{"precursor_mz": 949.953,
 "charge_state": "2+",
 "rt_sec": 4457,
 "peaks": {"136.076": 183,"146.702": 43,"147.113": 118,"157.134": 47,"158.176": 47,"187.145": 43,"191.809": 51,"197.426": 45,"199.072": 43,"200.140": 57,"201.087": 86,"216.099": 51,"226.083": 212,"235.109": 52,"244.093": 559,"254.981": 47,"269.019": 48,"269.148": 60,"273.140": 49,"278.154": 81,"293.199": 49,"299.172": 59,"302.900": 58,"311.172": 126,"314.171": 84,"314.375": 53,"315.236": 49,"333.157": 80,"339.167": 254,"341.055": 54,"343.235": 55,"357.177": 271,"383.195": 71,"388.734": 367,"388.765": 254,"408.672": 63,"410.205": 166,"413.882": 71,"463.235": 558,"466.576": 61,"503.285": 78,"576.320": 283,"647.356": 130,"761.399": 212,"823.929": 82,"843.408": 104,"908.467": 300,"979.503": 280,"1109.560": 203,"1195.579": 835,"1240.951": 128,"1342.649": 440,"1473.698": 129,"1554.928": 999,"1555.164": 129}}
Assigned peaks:
  147.11 y1 +K
  278.15 y2 +M
  463.24 y4 +GQ
  576.32 y5 +L
  647.36 y6 +A
  761.40 y7 +N
  908.47 y8 +F
  979.50 y9 +A
  1195.58 y11 +SE
  1342.65 y12 +F
  244.09 b2 +EN
  357.18 b3 +L
  226.08 b2-H2O
  339.17 b3-H2O
  410.21 b4-H2O
  216.10 a2
  201.09 int AE
  235.11 int FS
  299.17 int NLA
  314.17 int LAE
  333.16 int AFN
Suggested sequence: ENLAEFSEAFNALGQMK
Assignment confidence: very strong, 99%
Elemental formula: C83H127N21O28S | Monoisotopic mass: 1897.8880 Da | Matched intensity: 56% | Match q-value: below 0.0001 | Measured neutral mass: 1897.891 Da | Residues whose order the peaks leave open: E1-N2, A4-E5, S7-E8, G14-Q15

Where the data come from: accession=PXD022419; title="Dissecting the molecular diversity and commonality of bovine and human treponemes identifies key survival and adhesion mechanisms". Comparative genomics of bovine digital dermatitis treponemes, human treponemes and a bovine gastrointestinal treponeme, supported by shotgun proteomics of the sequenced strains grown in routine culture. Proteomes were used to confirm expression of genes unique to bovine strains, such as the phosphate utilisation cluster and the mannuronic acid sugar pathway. The sample: organism: Treponema phagedenis; material: cell pellet. Cleaved with trypsin. Mass spectrometer: Q Exactive.